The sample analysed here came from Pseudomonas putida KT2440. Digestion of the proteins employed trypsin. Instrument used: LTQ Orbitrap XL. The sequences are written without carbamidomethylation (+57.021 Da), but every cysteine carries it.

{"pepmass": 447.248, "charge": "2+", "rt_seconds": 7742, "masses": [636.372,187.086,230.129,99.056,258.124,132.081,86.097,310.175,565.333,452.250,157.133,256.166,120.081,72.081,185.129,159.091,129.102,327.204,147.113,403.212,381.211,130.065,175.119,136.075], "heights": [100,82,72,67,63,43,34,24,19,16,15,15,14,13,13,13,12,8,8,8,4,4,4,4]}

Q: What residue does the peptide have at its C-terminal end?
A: Residue: lysine (K).

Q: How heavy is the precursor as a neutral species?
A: (m/z − 1.00728) × 2 = 892.481 Da.

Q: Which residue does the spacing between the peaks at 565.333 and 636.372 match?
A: Gap of 71.039 observed, consistent with residue mass 71.037 for alanine (A).

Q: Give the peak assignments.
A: {"y1": 147.113, "y2": 310.175, "y3": 381.211, "y4": 452.250, "y5": 565.333, "y6": 636.372, "b2": 258.124, "y1-H2O": 129.102, "y7-NH3(2+)": 403.212, "a2": 230.129, "int(AL-CO)": 157.133, "int(AL)": 185.129, "int(ALA)": 256.166, "int(ALAA)": 327.204, "imm L/I": 86.097, "imm Y": 136.075, "imm W": 159.091}

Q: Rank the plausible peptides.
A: AWALAAYK 99%

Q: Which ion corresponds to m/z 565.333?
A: At m/z 565.333 the ion is y5, which denotes the last 5 residues (LAAYK), charge 1+.

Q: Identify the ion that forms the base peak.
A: The m/z 636.372 peak is y6, meaning the last 6 residues (ALAAYK), charge 1+.

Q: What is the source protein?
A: Aminopyrimidine aminohydrolase (PP_3186, Q88I16), residues 54 to 61.

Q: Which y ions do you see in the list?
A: y1, y2, y3, y4, y5 and y6.